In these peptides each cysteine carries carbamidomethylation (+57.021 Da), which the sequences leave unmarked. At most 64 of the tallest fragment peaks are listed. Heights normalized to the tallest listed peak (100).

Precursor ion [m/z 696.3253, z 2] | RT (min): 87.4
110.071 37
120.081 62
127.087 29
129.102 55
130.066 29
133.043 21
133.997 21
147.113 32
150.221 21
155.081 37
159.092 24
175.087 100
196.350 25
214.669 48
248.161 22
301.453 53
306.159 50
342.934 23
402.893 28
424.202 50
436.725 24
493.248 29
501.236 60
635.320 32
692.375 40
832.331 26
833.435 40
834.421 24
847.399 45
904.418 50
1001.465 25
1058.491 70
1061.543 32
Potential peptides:
#1 FWGPGPDAANMTK - firm
PTMs: none
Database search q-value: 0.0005
Residues whose order the peaks leave open: F1-W2, P6-D7, N10-M11
Peaks accounted for: 120.081 = immonium F; 127.087 = int GP-CO; 129.102 = y1-H2O; 147.113 = y1; 155.081 = int GP; 159.092 = immonium W; 248.161 = y2; 306.159 = a2; 424.202 = y8++; 493.248 = y4; 501.236 = y10++; 635.320 = y6; 847.399 = y8; 904.418 = y9; 1001.465 = y10; 1058.491 = y11

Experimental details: The sample was taken from Sus scrofa domesticus. The protein sample was treated with trypsin for digestion. Acquisition: HCD on Q Exactive HF.